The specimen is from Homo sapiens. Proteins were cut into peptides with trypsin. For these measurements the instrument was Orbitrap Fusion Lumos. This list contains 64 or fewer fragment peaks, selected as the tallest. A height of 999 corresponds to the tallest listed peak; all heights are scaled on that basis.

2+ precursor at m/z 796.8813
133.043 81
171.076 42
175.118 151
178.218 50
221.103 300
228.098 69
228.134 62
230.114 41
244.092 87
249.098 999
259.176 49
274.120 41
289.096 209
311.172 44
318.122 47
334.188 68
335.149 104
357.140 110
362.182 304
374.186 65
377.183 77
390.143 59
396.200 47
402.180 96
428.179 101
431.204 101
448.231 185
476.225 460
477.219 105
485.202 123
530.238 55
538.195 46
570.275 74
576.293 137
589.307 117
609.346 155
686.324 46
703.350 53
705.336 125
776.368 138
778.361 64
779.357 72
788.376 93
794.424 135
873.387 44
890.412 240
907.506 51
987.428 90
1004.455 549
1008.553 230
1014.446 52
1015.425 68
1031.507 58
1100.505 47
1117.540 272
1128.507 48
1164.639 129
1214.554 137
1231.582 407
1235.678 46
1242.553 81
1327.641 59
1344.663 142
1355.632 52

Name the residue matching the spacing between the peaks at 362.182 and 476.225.
A residue mass of 114.043, that of asparagine (N), matches the observed gap of 114.043.

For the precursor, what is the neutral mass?
1591.748 Da, obtained as 2 × (m/z − 1.00728).

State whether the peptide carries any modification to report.
Yes. Modification(s): cyclisation to pyroglutamate on the N-terminus and carbamidomethylation on C12.

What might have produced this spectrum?
[-17.0265]-QHLNLNNAEQLC[+57.0215]R
Confidence: 0.99

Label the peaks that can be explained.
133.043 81 C(cam) immonium
171.076 42 none
175.118 151 y1
178.218 50 none
221.103 300 a2
228.098 69 none
228.134 62 LN internal
230.114 41 none
244.092 87 none
249.098 999 b2
259.176 49 none
274.120 41 LC[+57.0215] internal
289.096 209 none
311.172 44 none
318.122 47 y2-17
334.188 68 a3
335.149 104 y2
357.140 110 none
362.182 304 b3
374.186 65 none
377.183 77 none
390.143 59 none
396.200 47 none
402.180 96 QLC[+57.0215] internal
428.179 101 none
431.204 101 y3-17
448.231 185 y3
476.225 460 b4
477.219 105 none
485.202 123 none
530.238 55 none
538.195 46 none
570.275 74 none
576.293 137 y4
589.307 117 b5
609.346 155 none
686.324 46 b6-17
703.350 53 b6
705.336 125 y5
776.368 138 y6
778.361 64 none
779.357 72 none
788.376 93 precursor-17^2+
794.424 135 none
873.387 44 y7-17
890.412 240 y7
907.506 51 none
987.428 90 y8-17
1004.455 549 y8
1008.553 230 none
1014.446 52 none
1015.425 68 none
1031.507 58 none
1100.505 47 y9-17
1117.540 272 y9
1128.507 48 b10-17
1164.639 129 none
1214.554 137 y10-17
1231.582 407 y10
1235.678 46 none
1242.553 81 none
1327.641 59 y11-17
1344.663 142 y11
1355.632 52 none

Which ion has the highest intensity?
The ion b2 gives the peak at m/z 249.098; it corresponds to the first 2 residues (QH), charge 1+.

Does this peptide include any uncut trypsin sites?
It has none.